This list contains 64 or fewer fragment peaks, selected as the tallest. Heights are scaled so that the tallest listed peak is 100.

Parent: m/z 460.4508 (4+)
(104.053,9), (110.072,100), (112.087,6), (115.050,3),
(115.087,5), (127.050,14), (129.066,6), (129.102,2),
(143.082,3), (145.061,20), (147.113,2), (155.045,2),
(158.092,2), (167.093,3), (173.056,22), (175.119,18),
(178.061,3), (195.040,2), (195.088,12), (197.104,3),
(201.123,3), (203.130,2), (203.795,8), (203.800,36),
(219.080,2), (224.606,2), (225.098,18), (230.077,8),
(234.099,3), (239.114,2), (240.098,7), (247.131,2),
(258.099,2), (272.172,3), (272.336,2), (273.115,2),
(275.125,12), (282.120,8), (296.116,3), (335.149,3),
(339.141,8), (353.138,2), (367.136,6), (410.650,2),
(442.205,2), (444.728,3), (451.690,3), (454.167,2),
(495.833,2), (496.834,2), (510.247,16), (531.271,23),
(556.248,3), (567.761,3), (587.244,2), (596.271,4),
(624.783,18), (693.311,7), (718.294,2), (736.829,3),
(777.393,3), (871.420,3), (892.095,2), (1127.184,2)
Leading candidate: DGGHSHGGDMSNRPVC(+57.02)R, 99%
Mods: carbamidomethylation on C16
Theoretical neutral mass: 1837.7696 Da
Explained intensity: 71%
Backbone bonds with an ion: 12 of 16
From protein: Serine/threonine-protein phosphatase 1 regulatory subunit 10 (PPP1R10, Q96QC0)
Protein positions: 897-913
Neutral mass: 1837.774 Da
Ions assigned: 104.053 immonium M | 110.072 immonium H | 112.087 immonium R-NH3 | 115.050 int(GG) | 145.061 a2+ | 155.045 b2-H2O+ | 158.092 y1-NH3+ | 167.093 int(GH-CO) | 173.056 b2+ | 175.119 y1+ | 195.088 int(GH) | 197.104 int(HS-CO) | 219.080 int(MS) | 225.098 int(HS) | 230.077 b3+ | 282.120 int(GHS) | 296.116 b6++ | 335.149 y2+ | 339.141 a4+ | 353.138 b8++ | 367.136 b4+ | 410.650 b9++ | 444.728 y7++ | 454.167 b5+ | 510.247 y8++ | 531.271 y4+ | 556.248 y15+++ | 567.761 y9++ | 596.271 y10++ | 624.783 y11++ | 693.311 y12++ | 736.829 y13++ | 871.420 y7-NH3+

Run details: Species sampled: Homo sapiens. Experimental condition: strain: U2OS; material: cells; method: Q Exactive HF; fraction: F1. The experiment used HCD for fragmentation.